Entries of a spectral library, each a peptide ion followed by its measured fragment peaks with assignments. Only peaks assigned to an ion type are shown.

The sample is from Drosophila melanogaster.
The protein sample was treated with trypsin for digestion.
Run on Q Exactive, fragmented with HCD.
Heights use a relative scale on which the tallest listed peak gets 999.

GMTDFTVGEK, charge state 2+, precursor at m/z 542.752
```
129.102/999 [y1-18]
161.074/822 [a2]
147.113/717 [y1]
333.176/644 [y3]
120.081/529 [Imm-F]
680.360/506 [y6]
896.434/473 [y8]
130.086/445 [y1-17]
189.069/399 [b2]
795.386/365 [y7]
533.292/349 [y5]
432.245/328 [y4]
104.053/230 [Imm-M]
102.055/189 [Imm-E]
258.144/156 [y2-18]
346.139/137 [internal TDF-18]
364.149/98 [internal TDF]
276.154/80 [y2]
290.116/78 [b3]
465.197/78 [internal TDFT]
286.140/56 [internal VGE]
315.165/56 [y3-18]
505.237/53 [y9-18^2]
878.425/51 [y8-18]
```
Chance of being right: 99%

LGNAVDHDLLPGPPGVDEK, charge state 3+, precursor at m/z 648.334
```
741.377/999 [y7]
895.451/990 [y9]
935.457/950 [b9]
822.373/721 [b8]
644.325/702 [y6]
798.397/679 [y8]
371.192/628 [y7^2]
448.229/592 [y9^2]
155.081/498 [internal PG]
129.102/446 [y1-18]
1048.542/409 [b10]
466.229/403 [internal PPGVD]
276.155/332 [y2]
258.144/267 [y2-18]
127.087/229 [internal PG-28]
907.462/219 [a9]
505.277/158 [internal PGPPGV]
369.176/156 [internal PGVD]
147.113/152 [y1]
411.691/130 [b8^2]
285.155/125 [b3]
171.113/113 [b2]
391.182/110 [y3]
110.071/110 [Imm-H]
368.118/109 [internal DHD]
252.134/109 [internal PGP]
547.273/106 [y5]
918.433/105 [b9-17]
130.086/97 [y1-17]
723.368/97 [y7-18]
253.094/93 [internal DH]
804.362/89 [b8-18]
481.206/87 [internal DHDL]
805.347/85 [b8-17]
351.204/84 [internal PPGV]
356.192/79 [b4]
595.276/72 [internal PPGVDE]
890.434/72 [b18-17^2]
707.347/71 [b7]
877.436/68 [y9-18]
406.207/67 [internal PGPPG]
498.222/57 [internal PGVDE]
254.149/54 [internal PGV]
349.186/51 [internal PGPP]
917.444/50 [b9-18]
227.175/48 [internal LL]
626.313/47 [y6-18]
794.379/45 [a8]
143.118/45 [a2]
780.384/44 [y8-18]
490.248/43 [y4]
1031.520/41 [b10-17]
322.666/39 [y6^2]
570.287/26 [b6]
```
Chance of being right: 99%

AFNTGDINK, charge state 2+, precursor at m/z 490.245
```
120.081/999 [Imm-F]
191.118/766 [a2]
129.102/278 [y1-18]
761.379/226 [y7]
261.155/223 [y2]
219.113/147 [b2]
147.113/143 [y1]
546.288/133 [y5]
647.335/126 [y6]
744.352/114 [y7-17]
388.146/114 [internal NTGD]
130.086/90 [y1-17]
374.240/89 [y3]
216.098/86 [internal NT]
131.081/80 [internal TG-28]
274.104/62 [internal TGD]
244.129/59 [y2-17]
743.371/55 [y7-18]
262.117/47 [internal FN]
159.076/47 [internal TG]
188.103/36 [internal NT-28]
228.135/33 [internal IN]
201.123/30 [internal DI-28]
372.188/29 [y7-18^2]
333.154/23 [b3]
229.119/22 [internal DI]
256.093/21 [internal TGD-18]
```
Chance of being right: 99%

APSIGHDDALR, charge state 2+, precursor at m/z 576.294
```
783.374/999 [y7]
983.490/637 [y9]
540.776/512 [y10^2]
141.102/417 [a2]
256.129/361 [b3]
589.295/330 [y5]
359.240/324 [y3]
175.119/309 [y1]
474.268/304 [y4]
169.097/291 [b2]
896.458/291 [y8]
726.352/282 [y6]
238.119/268 [b3-18]
392.191/235 [y7^2]
185.092/217 [internal PS]
363.679/197 [y6^2]
492.251/184 [y9^2]
173.129/174 [internal SI-28]
448.733/172 [y8^2]
483.243/113 [y9-18^2]
531.771/83 [y10-18^2]
110.072/80 [Imm-H]
195.088/66 [internal GH]
167.081/64 [internal PS-18]
965.479/63 [y9-18]
280.166/61 [internal PSI-18]
1080.537/58 [y10]
187.072/57 [internal DA]
567.286/56 [prec-18^2]
157.097/52 [internal PS-28]
355.198/48 [internal PSIG]
425.141/47 [internal GHDD]
351.202/40 [b4-18]
966.470/25 [y9-17]
201.123/25 [internal SI]
793.341/24 [b8]
298.177/23 [internal PSI]
228.134/20 [a3]
572.270/20 [y5-17]
288.203/18 [y2]
158.092/17 [y1-17]
766.344/17 [y7-17]
167.093/17 [internal GH-28]
112.087/15 [Imm-R-17]
765.354/14 [a8]
457.239/14 [y4-17]
310.115/14 [internal GHD]
302.097/13 [internal DDA]
```
Chance of being right: 99%

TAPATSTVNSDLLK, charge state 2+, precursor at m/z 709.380
```
169.097/999 [internal AP]
141.102/794 [internal AP-28]
1077.577/664 [y10]
270.144/469 [b3]
976.530/417 [y9]
145.097/402 [a2]
147.113/387 [y1]
129.102/381 [y1-18]
614.332/328 [y12-18^2]
1148.615/312 [y11]
623.337/299 [y12^2]
689.382/288 [y6]
173.092/254 [b2]
889.500/233 [y8]
788.451/225 [y7]
260.196/176 [y2]
130.086/173 [y1-17]
252.133/162 [b3-18]
1245.673/139 [y12]
373.280/138 [y3]
575.341/107 [y5]
173.128/105 [internal TV-28]
201.123/94 [internal TV]
430.190/70 [internal NSDL]
317.108/64 [internal NSD]
565.805/63 [y11-18^2]
357.177/61 [internal PATS]
1059.568/59 [y10-18]
488.309/58 [y4]
171.077/57 [internal TS-18]
229.117/55 [internal DL]
183.113/52 [internal TV-18]
301.152/49 [internal VNS]
189.087/48 [internal TS]
202.082/48 [internal NS]
242.150/47 [a3]
240.134/47 [internal APA]
161.092/43 [internal TS-28]
341.181/41 [b4]
458.225/40 [internal PATST]
283.138/39 [internal VNS-18]
1131.592/37 [y11-17]
```
Chance of being right: 99%